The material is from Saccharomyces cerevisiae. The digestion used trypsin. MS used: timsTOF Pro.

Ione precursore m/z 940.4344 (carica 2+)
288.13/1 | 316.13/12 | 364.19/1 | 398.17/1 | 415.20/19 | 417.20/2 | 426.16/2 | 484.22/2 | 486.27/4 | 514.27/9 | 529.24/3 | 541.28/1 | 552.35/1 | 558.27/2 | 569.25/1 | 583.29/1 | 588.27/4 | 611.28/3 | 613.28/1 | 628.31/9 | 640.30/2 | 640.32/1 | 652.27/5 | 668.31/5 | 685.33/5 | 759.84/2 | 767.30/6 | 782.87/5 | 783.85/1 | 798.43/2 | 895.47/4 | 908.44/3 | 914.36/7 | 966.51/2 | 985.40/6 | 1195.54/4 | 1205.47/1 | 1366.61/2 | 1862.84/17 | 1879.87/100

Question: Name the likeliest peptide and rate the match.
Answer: WEVVNGPLAFDSM[Oxidation]ENR (0.99)

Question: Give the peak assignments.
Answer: 1879.87 prec; 415.20 b3; 316.13 b2; 628.31 b5; 514.27 b4; 914.36 y7; 767.30 y6; 985.40 y8; 668.31 b6-NH3; 685.33 b6; 652.27 y5; 782.87 y14^2; 486.27 a4; 1195.54 y10; 895.47 b8; 611.28 b5-NH3; 908.44 prec-CH4SO^2; 1366.61 y12; 966.51 b9; 288.13 a2

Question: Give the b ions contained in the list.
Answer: b2, b3, b4, b5, b6, b8 and b9.

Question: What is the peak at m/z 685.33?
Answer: It is b6 at m/z 685.33: the first 6 residues (WEVVNG), charge 1+.